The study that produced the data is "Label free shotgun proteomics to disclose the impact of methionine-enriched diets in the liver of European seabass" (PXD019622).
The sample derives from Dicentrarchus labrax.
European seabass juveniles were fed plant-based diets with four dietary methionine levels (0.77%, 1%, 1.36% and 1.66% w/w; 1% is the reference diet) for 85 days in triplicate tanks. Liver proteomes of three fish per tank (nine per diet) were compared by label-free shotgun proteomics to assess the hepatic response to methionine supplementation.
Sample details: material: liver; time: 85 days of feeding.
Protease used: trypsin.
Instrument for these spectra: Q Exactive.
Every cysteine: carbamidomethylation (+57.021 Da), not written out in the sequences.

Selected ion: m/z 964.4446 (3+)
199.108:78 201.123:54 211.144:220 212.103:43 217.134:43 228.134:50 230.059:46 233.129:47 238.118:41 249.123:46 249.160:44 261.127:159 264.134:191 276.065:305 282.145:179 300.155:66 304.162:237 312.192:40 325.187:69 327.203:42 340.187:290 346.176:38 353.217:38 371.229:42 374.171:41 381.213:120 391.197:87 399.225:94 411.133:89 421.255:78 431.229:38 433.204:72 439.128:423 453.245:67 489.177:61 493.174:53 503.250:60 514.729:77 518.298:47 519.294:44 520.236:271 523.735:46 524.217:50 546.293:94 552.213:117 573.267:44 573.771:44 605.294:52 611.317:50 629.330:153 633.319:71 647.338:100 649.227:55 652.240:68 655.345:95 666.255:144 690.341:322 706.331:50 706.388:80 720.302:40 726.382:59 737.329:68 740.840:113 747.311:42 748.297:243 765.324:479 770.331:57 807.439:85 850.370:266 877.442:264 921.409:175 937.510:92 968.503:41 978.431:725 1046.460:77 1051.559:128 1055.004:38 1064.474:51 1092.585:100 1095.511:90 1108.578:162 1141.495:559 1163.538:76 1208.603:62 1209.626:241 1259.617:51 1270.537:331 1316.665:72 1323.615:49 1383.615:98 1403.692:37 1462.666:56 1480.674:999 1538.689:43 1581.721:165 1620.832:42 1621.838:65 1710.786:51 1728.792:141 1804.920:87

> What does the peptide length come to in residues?
It contains 25 residues.

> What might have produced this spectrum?
1. CDYINVPTTVFTPLEYGACGLSEER	0.99

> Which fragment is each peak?
y2 304.162, y3 433.204, y4 520.236, y5 633.319, y6 690.341, y7 850.370, y8 921.409, y9 978.431, y10 1141.495, y11 1270.537, y12 1383.615, y13 1480.674, y13²⁺ 740.840, y14 1581.721, y15 1728.792, b2 276.065, b3 439.128, b4 552.213, b5 666.255, b6 765.324, b9 1064.474, b10 1163.538, y13-H2O 1462.666, y15-H2O 1710.786, y19-H2O²⁺ 1055.004, b5-NH3 649.227, b6-H2O 747.311, b6-NH3 748.297, b9-H2O 1046.460, a3 411.133, a4 524.217, a6 737.329, internal PT 199.108, internal TV 201.123, internal PL 211.144, internal IN 228.134, internal FT 249.123, internal PTT-H2O 282.145, internal PTT 300.155, internal TPL 312.192, internal INV 327.203, internal PLE 340.187, internal FTP 346.176, internal YIN 391.197, internal VPTT 399.225, internal PLEY 503.250, internal PTTVF 546.293, internal PTTVFT 647.338

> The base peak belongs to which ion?
The m/z 1480.674 peak is y13, meaning the last 13 residues (PLEYGACGLSEER), charge 1+.